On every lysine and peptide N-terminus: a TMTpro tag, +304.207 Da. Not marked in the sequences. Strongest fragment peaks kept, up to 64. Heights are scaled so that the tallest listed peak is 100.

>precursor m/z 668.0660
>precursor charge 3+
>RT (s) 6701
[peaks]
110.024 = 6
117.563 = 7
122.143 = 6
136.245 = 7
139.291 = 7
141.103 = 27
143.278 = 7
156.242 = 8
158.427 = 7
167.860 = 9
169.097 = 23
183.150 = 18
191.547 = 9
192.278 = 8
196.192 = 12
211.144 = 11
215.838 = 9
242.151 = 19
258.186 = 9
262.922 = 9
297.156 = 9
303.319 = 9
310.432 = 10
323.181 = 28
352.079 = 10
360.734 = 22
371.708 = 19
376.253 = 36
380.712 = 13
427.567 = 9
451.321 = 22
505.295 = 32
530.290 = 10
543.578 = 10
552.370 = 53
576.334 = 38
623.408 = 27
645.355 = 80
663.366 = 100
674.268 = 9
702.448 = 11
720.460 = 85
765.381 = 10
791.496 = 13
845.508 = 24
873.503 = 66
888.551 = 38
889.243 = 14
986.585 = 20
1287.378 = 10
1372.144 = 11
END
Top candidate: AEASPIIQPAPATK [99%]
PTMs: only the fixed ones | Calculated monoisotopic mass: 2001.1756 Da | Matched intensity: 73% | Organism: Mus musculus | Neutral mass: 2001.176 Da
Marked peaks: 141.10 int PA-CO, 169.10 int PA, 183.15 int PI-CO, 211.14 int PI, 242.15 int IQ, 297.16 int QPA, 360.73 y_4++, 376.25 b_1+, 451.32 y_1+, 505.30 b_2+, 552.37 y_2+, 576.33 b_3+, 623.41 y_3+, 645.36 b_4-H2O+, 663.37 b_4+, 702.45 y_4-H2O+, 720.46 y_4+, 791.50 y_5+, 845.51 a_6+, 873.50 b_6+, 888.55 y_6+, 986.59 b_7+

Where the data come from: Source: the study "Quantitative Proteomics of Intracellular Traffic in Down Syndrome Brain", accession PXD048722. The sample analysed here came from Mus musculus. Recorded for this sample: strain: Ts65Dn x B6C3F1 offspring; material: cerebral cortex synaptic fraction; extract: Triton-insoluble synaptic fraction. Proteins were cut into peptides with trypsin. Spectra were acquired on Orbitrap Fusion.